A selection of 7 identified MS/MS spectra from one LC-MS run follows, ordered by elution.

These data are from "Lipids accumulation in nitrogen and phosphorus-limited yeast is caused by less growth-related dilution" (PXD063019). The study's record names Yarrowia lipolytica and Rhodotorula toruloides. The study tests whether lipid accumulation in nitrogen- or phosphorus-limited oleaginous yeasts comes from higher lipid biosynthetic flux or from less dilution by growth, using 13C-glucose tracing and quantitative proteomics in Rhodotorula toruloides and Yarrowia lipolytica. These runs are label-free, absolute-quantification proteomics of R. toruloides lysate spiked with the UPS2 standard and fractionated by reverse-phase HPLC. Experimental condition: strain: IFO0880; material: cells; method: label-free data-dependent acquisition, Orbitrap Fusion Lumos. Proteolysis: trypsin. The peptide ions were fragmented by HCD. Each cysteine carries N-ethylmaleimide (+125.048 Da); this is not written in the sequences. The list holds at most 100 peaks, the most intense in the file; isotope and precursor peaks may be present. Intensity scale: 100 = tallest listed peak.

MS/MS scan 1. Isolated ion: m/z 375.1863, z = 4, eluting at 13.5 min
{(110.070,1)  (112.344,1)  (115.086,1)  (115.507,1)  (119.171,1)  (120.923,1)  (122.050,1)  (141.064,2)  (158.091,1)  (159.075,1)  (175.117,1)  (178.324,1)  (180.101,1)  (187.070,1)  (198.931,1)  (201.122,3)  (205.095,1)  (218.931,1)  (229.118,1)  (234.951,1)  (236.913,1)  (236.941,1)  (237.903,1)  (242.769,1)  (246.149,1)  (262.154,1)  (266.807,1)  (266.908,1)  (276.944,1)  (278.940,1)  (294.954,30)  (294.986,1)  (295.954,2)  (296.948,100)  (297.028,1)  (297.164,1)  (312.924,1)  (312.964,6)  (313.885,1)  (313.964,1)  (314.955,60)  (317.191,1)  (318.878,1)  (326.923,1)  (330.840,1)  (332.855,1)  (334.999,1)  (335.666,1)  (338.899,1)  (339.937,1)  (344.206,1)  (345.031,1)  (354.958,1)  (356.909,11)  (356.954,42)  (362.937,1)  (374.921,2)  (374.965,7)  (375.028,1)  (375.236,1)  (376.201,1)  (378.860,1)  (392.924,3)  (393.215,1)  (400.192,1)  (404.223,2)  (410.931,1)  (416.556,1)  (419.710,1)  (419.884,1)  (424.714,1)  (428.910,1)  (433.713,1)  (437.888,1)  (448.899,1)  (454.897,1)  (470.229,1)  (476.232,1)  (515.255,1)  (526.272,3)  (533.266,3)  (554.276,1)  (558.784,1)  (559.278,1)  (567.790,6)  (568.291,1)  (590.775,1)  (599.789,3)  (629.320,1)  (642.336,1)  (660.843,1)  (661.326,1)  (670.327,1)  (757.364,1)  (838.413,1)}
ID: ADLM[+15.9949]GRPAHESAAR
Estimated probability: 90%
Theoretical neutral mass: 1496.7154 Da; Bonds covered: 11 of 13; Order taken from the database: G5-R6
Marked peaks:
- y_1, 175.117
- y_3, 317.191
- y_4, 404.223
- y_5, 533.266
- y_6, 670.327
- y_6++, 335.666
- y_8, 838.413
- y_8++, 419.710
- y_10++, 526.272
- y_11++, 599.789
- y_11+++, 400.192
- y_12+++, 437.888
- y_13+++, 476.232
- b_2, 187.070
- b_7, 757.364
- y_1-NH3, 158.091
- y_5-H2O, 515.255
- y_11-CH4SO++, 567.790
- a_2, 159.075
- imm H, 110.070
- y_11-CH4SO++ isotope, 568.291

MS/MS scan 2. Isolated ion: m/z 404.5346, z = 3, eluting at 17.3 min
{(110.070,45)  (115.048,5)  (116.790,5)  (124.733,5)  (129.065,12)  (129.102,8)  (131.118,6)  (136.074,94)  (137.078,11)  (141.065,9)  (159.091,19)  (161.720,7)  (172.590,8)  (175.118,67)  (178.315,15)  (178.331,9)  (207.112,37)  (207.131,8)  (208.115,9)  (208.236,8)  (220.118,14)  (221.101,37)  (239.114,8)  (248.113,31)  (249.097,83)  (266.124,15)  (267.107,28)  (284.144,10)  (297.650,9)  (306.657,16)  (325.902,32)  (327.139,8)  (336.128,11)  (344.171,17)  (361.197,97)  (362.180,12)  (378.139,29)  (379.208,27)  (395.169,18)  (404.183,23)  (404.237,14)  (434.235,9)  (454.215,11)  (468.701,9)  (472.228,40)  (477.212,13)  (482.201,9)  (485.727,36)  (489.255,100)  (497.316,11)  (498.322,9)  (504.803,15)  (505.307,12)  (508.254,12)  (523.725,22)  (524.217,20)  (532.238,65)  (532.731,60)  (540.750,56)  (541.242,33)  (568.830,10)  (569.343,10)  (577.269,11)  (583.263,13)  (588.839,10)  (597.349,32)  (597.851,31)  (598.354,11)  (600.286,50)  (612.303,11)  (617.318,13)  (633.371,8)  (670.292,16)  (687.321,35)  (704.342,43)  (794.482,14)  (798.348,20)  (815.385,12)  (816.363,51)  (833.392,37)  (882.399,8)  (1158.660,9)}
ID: LQHESQQWR
Estimated probability: 99%
Theoretical neutral mass: 1210.5843 Da; Bonds covered: 7 of 8; Order taken from the database: L1-Q2
Marked peaks:
- y_1, 175.118
- y_2, 361.197
- y_3, 489.255
- y_4, 617.318
- y_5, 704.342
- y_6, 833.392
- y_7++, 485.727
- b_3, 379.208
- b_4, 508.254
- b_6++, 362.180
- y_2-NH3, 344.171
- y_2-NH3++, 172.590
- y_3-NH3, 472.228
- y_4-NH3, 600.286
- y_5-NH3, 687.321
- y_6-H2O, 815.385
- y_6-NH3, 816.363
- y_7-NH3++, 477.212
- y_8-H2O++, 540.750
- y_8-NH3++, 541.242
- b_5-H2O, 577.269
- int. HE-CO, 239.114
- int. HE-H2O, 249.097
- int. QH, 266.124
- int. HE, 267.107
- int. QHE, 395.169
- int. QHES, 482.201
- imm H, 110.070
- imm W, 159.091

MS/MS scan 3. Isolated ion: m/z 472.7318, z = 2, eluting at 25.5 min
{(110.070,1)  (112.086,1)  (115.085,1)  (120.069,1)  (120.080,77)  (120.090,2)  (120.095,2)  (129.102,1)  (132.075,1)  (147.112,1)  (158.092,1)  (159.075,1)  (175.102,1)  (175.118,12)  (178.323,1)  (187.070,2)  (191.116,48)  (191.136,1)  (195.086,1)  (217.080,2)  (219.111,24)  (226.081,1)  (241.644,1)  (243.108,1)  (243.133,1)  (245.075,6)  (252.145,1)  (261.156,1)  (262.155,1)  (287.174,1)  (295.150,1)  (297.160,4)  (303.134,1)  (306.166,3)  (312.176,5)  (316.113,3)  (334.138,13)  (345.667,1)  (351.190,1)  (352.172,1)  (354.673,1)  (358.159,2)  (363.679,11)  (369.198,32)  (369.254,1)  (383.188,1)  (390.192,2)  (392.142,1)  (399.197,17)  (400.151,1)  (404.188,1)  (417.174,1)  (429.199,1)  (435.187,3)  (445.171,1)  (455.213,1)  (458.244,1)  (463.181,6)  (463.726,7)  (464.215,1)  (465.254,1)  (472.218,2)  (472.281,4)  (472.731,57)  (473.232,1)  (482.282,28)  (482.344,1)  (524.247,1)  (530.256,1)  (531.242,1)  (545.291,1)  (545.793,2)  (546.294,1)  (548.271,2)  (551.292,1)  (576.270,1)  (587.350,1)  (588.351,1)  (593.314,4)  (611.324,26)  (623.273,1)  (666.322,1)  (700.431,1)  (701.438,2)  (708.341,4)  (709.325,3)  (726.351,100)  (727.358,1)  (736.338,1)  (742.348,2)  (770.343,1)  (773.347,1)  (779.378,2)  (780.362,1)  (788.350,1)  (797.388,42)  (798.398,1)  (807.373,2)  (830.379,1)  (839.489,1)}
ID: FADELGHR
Estimated probability: 99%
Theoretical neutral mass: 943.4512 Da; Bonds covered: 7 of 7; Order taken from the database: none
Marked peaks:
- y_1, 175.118
- y_2, 312.176
- y_3, 369.198
- y_4, 482.282
- y_4++, 241.644
- y_5, 611.324
- y_5++, 306.166
- y_6, 726.351
- y_6++, 363.679
- y_7, 797.388
- y_7++, 399.197
- b_2, 219.111
- b_3, 334.138
- b_4, 463.181
- b_5, 576.270
- b_7, 770.343
- y_1-NH3, 158.092
- y_2-NH3, 295.150
- y_3-H2O, 351.190
- y_3-NH3, 352.172
- y_4-NH3, 465.254
- y_5-H2O, 593.314
- y_5-H2O++, 297.160
- y_6-H2O, 708.341
- y_6-NH3, 709.325
- y_6-H2O++, 354.673
- y_7-H2O, 779.378
- y_7-NH3, 780.362
- y_7-H2O++, 390.192
- b_4-H2O, 445.171
- a_2, 191.116
- a_4, 435.187
- a_5, 548.271
- a_7, 742.348
- parent-H2O++, 463.726
- parent-NH3++, 464.215
- parent++, 472.731
- int. AD-CO, 159.075
- int. AD, 187.070
- int. GH, 195.086
- int. DE-CO, 217.080
- int. EL, 243.133
- int. DE, 245.075
- int. ADE, 316.113
- int. DEL, 358.159
- int. ADEL, 429.199
- imm H, 110.070
- imm R-NH3, 112.086
- imm F, 120.080
- parent++ isotope, 473.232
- y_6 isotope, 727.358

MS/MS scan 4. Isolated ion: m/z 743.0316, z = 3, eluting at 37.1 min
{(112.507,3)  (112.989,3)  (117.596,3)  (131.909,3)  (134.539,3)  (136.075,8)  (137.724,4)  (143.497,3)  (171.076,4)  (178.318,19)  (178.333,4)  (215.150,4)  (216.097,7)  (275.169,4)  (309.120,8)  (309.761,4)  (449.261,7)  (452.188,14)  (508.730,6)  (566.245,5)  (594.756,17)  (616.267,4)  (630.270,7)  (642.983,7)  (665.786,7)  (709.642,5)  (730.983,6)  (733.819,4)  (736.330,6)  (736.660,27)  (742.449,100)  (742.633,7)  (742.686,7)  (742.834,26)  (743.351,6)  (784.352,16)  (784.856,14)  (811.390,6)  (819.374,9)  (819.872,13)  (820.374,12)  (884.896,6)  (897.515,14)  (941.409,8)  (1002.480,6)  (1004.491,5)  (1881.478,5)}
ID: [+42.0106]-SHDAHQGQLDGAAPAQNVIQK
Estimated probability: 90%
Theoretical neutral mass: 2226.0778 Da; Bonds covered: 7 of 20; Species: Rhodotorula toruloides; Order taken from the database: S1-Q8, P14-I19, Q20-K21
Marked peaks:
- y_2, 275.169
- y_8, 897.515
- y_8++, 449.261
- b_8++, 452.188
- b_9++, 508.730
- b_10++, 566.245
- b_11++, 594.756
- b_12++, 630.270
- b_13++, 665.786

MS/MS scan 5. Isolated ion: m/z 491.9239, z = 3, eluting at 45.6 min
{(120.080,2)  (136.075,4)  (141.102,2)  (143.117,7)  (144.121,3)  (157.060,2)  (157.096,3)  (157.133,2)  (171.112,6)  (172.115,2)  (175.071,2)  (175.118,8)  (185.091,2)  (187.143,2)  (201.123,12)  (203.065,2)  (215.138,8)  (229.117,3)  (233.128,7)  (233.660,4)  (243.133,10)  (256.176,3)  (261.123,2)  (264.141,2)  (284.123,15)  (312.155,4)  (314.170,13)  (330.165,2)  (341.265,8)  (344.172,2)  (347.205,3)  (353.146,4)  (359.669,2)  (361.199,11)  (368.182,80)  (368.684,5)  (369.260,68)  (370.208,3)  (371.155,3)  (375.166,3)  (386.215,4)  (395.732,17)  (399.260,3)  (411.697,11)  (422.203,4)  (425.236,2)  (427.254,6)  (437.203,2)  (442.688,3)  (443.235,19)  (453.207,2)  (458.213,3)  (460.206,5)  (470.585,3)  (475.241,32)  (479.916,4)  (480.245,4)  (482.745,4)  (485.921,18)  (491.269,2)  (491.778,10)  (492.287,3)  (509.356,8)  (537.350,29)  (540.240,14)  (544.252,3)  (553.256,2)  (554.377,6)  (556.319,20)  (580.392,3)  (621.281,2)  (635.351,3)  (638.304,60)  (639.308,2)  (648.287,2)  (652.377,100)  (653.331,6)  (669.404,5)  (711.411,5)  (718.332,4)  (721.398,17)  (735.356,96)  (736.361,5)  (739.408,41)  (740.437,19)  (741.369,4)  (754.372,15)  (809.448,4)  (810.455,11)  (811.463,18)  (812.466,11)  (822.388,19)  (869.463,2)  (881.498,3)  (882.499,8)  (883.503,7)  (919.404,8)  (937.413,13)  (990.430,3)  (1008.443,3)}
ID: RVIPADSPYNWR
Estimated probability: 99%
Theoretical neutral mass: 1472.7524 Da; Bonds covered: 10 of 11; Order taken from the database: R1-V2
Marked peaks:
- y_1, 175.118
- y_2, 361.199
- y_3, 475.241
- y_4, 638.304
- y_5, 735.356
- y_5++, 368.182
- y_6, 822.388
- y_6++, 411.697
- y_7, 937.413
- y_8, 1008.443
- y_9++, 553.256
- b_2, 256.176
- b_3, 369.260
- b_4++, 233.660
- b_5, 537.350
- b_6, 652.377
- b_7, 739.408
- b_7++, 370.208
- y_2-NH3, 344.172
- y_3-NH3, 458.213
- y_4-NH3, 621.281
- y_5-NH3, 718.332
- y_5-NH3++, 359.669
- y_7-H2O, 919.404
- y_7-H2O++, 460.206
- y_9-H2O++, 544.252
- b_2-NH3++, 120.080
- b_6-NH3, 635.351
- b_7-H2O, 721.398
- a_3, 341.265
- a_5, 509.356
- a_7, 711.411
- parent-H2O+++, 485.921
- int. SP-CO, 157.096
- int. DS-CO, 175.071
- int. SP, 185.091
- int. DS, 203.065
- int. PY-CO, 233.128
- int. PY, 261.123
- int. PAD, 284.123
- int. PADS, 371.155
- int. PYN, 375.166
- imm Y, 136.075
- y_5++ isotope, 368.684
- y_4 isotope, 639.308
- y_5 isotope, 736.361
Probable co-eluting peptide: LEAILGPGGR/2 at m/z 491.79, with b_2 243.133, b_3 314.170, y_4 386.215, b_4 427.254, y_5 443.235, y_6 556.319, y_7 669.404, y_8 740.437

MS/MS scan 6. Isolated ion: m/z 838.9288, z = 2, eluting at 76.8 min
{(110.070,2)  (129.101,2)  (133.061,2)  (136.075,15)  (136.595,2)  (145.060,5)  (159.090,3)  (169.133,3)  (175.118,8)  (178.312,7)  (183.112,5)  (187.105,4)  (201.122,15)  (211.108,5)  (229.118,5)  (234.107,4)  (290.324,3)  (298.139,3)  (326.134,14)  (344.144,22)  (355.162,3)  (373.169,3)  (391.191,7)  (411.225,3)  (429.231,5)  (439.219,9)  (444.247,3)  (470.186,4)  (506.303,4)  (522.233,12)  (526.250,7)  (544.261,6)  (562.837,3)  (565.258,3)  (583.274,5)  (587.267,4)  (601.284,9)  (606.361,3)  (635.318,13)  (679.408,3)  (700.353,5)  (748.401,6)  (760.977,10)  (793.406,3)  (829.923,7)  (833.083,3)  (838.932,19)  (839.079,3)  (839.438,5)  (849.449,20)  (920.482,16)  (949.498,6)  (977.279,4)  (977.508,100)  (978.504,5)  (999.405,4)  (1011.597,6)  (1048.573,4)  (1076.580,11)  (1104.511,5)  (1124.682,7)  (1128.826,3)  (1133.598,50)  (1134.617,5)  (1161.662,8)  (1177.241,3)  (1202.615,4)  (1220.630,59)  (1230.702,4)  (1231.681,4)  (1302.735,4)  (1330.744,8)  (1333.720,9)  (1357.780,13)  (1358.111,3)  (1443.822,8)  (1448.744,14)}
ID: EVDLSGVGATIIMTDR
Estimated probability: 99%
Theoretical neutral mass: 1675.8451 Da; Bonds covered: 13 of 15; Order taken from the database: E1-V2, T14-D15
Marked peaks:
- y_1, 175.118
- y_3, 391.191
- y_4, 522.233
- y_5, 635.318
- y_6, 748.401
- y_7, 849.449
- y_8, 920.482
- y_9, 977.508
- y_10, 1076.580
- y_11, 1133.598
- y_12, 1220.630
- y_13, 1333.720
- y_14, 1448.744
- b_2, 229.118
- b_3, 344.144
- b_5, 544.261
- b_6, 601.284
- b_7, 700.353
- y_12-H2O, 1202.615
- b_2-H2O, 211.108
- b_3-H2O, 326.134
- b_4-H2O, 439.219
- b_5-H2O, 526.250
- b_6-H2O, 583.274
- a_2, 201.122
- parent-H2O++, 829.923
- parent++, 838.932
- int. SG, 145.060
- int. DLSG, 373.169
- parent++ isotope, 839.438
- y_9 isotope, 978.504

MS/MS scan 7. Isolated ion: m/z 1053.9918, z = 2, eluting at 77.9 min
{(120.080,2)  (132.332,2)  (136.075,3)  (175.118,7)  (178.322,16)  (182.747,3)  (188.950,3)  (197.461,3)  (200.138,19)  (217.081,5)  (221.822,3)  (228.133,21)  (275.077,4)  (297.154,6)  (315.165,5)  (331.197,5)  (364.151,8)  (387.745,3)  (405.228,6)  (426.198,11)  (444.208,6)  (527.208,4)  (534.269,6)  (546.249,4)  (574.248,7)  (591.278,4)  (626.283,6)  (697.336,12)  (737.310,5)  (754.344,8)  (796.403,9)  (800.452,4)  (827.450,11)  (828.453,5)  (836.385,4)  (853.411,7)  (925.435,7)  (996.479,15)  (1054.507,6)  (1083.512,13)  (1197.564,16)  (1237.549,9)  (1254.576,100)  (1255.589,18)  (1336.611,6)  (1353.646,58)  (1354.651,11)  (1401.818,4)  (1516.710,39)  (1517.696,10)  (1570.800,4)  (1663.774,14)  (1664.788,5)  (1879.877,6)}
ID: NLSEFYVGNSAEVYEVMR
Estimated probability: 99%
Theoretical neutral mass: 2105.9728 Da; Bonds covered: 15 of 17; Order taken from the database: N1-L2, V16-M17
Marked peaks:
- y_1, 175.118
- y_3, 405.228
- y_4, 534.269
- y_5, 697.336
- y_6, 796.403
- y_7, 925.435
- y_8, 996.479
- y_9, 1083.512
- y_10, 1197.564
- y_11, 1254.576
- y_12, 1353.646
- y_13, 1516.710
- y_14, 1663.774
- y_16, 1879.877
- b_2, 228.133
- b_3, 315.165
- b_4, 444.208
- b_5, 591.278
- b_6, 754.344
- b_7, 853.411
- y_11-NH3, 1237.549
- y_12-NH3, 1336.611
- b_3-H2O, 297.154
- b_4-H2O, 426.198
- b_5-NH3, 574.248
- b_6-NH3, 737.310
- b_7-NH3, 836.385
- a_2, 200.138
- int. SE, 217.081
- int. SEF, 364.151
- imm F, 120.080
- imm Y, 136.075
- y_11 isotope, 1255.589
- y_12 isotope, 1354.651
- y_14 isotope, 1664.788